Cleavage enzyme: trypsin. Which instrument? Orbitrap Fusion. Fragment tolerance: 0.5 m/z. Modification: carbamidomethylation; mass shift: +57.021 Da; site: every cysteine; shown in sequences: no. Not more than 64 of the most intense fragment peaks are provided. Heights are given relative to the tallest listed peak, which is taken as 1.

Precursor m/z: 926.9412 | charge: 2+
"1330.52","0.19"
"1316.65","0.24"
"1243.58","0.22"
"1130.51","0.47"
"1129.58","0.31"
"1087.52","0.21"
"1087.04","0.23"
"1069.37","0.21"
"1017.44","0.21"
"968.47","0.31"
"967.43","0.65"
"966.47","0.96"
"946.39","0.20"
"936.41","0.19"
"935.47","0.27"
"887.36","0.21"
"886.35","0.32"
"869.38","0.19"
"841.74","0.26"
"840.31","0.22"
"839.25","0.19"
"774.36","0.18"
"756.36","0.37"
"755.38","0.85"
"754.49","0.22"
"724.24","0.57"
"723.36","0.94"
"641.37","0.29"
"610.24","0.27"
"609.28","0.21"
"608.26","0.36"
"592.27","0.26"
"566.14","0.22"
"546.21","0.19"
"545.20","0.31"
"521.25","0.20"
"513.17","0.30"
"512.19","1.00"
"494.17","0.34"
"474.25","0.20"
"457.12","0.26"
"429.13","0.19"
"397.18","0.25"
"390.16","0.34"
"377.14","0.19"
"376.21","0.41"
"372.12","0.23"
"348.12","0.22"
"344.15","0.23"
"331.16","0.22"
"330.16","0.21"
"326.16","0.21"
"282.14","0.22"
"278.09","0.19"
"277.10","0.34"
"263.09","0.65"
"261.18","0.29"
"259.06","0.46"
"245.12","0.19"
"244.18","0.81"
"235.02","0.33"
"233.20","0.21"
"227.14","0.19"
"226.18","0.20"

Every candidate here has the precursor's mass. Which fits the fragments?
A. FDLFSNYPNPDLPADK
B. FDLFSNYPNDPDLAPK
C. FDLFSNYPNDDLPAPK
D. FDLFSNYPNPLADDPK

FDLFSNYPNPLADDPK, choice D. Matched ions (b and y): 11 for A, 12 for B, 12 for C and 14 for D.

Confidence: 99%
Peak assignments: y2-H2O 226.18; a2 235.02; y2 244.18; b2 263.09; a3 348.12; b3 376.21; y4-NH3 457.12; y4 474.25; y5 545.20; b5-H2O 592.27; b5 610.24; y6-NH3 641.37; y7 755.38; y7 13C 756.36; y8 or b7-H2O 869.38; b7 887.36; y9 966.47; y9 13C 967.43; y10 1129.58; y11 1243.58; y12 1330.52